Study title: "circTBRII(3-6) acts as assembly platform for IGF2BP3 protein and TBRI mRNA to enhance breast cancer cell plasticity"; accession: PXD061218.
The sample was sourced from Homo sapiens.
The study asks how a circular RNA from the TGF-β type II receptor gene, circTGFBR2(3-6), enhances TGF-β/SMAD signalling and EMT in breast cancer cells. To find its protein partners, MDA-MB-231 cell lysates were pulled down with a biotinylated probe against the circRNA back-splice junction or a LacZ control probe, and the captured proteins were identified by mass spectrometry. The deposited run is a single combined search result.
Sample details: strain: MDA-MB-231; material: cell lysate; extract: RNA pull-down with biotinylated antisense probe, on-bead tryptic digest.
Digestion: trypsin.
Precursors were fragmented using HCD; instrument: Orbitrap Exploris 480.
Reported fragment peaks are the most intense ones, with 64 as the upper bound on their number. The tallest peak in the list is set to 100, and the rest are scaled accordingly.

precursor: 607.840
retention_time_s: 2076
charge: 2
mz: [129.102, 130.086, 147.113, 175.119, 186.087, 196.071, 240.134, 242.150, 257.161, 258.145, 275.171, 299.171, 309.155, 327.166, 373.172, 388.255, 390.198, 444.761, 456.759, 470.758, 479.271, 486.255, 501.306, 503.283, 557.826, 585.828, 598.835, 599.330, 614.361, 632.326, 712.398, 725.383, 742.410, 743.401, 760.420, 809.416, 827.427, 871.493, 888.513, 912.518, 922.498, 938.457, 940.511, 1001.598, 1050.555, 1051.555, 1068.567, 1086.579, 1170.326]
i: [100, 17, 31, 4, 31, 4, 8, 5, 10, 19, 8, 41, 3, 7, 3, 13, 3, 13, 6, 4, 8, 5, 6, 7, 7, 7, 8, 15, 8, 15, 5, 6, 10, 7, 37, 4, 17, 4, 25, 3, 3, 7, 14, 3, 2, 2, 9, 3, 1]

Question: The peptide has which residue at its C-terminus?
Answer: That is lysine (K).

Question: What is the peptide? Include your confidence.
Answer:
1. KQQELEALQK [99%]

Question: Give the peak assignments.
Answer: 129.102 [y1-H2O+], 130.086 [y1-NH3+], 147.113 [y1+], 240.134 [b2-NH3+], 257.161 [b2+], 258.145 [y2-NH3+], 275.171 [y2+], 388.255 [y3+], 470.758 [b8++], 598.835 [precursor-H2O++], 599.330 [precursor-NH3++], 809.416 [b7-H2O+], 827.427 [b7+], 912.518 [a8+], 922.498 [b8-H2O+], 940.511 [b8+], 1050.555 [b9-H2O+], 1051.555 [b9-H2O+ 13C], 1068.567 [b9+], 1086.579 [y9+]

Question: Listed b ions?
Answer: b2, b7, b8 and b9.

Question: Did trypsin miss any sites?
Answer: 1; cleavage was missed after K1.